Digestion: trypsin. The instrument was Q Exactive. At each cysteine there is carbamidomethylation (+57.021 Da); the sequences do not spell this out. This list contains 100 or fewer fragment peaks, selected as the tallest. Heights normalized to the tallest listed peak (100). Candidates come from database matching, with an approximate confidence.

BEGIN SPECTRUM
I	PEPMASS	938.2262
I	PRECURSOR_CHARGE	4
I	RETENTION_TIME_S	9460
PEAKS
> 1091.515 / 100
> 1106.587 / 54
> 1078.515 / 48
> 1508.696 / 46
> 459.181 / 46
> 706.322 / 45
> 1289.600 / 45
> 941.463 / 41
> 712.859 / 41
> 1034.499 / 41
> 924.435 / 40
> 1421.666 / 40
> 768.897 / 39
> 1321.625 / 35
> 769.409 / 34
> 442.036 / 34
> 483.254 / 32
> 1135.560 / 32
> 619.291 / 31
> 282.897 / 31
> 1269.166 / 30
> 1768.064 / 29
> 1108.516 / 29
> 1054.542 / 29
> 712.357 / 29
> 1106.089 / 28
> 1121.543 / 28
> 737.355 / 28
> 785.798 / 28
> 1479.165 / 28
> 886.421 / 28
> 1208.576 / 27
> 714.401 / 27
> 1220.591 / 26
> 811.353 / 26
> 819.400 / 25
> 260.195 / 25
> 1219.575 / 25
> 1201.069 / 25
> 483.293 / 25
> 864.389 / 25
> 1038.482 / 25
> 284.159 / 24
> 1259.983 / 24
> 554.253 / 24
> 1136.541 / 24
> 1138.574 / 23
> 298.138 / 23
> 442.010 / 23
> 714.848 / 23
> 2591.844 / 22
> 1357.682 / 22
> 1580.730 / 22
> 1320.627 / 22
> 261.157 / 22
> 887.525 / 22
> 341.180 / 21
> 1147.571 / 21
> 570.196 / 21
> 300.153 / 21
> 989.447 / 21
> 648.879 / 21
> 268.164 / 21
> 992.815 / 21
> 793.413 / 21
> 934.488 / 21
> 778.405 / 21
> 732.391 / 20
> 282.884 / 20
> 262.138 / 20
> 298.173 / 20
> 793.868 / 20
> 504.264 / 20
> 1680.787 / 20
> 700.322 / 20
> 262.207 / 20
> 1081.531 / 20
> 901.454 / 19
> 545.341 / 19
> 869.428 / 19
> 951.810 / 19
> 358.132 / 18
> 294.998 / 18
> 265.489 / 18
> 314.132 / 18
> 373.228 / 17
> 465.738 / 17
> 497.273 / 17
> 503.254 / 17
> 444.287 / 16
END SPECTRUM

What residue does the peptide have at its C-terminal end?
Lysine [K].

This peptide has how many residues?
It contains 35 residues.

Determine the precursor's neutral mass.
3748.876 Da, where the mass equals 4 times (m/z − 1.00728).

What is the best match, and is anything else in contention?
NNETLQQILTNATIMVVSVTASTTQGSQLSDDELK (0.99)

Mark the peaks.
1091.52	y10
1508.70	y14
459.18	b4
706.32	y6
941.46	b8
1034.50	y9
924.44	b8-NH3
1421.67	y13
1321.63	y12 13C
619.29	y5
1054.54	b9
811.35	b7-NH3
819.40	y7
260.20	y2
1219.58	y11
483.29	internal LQQI
554.25	b5-H2O
1138.57	b10-NH3
1320.63	y12
504.26	y4
1680.79	y16
700.32	b6
358.13	b3

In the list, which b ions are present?
b3, b4, b6, b8 and b9.

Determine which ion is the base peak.
At m/z 1091.515 the ion is y10, which denotes the last 10 residues (GSQLSDDELK), charge 1+.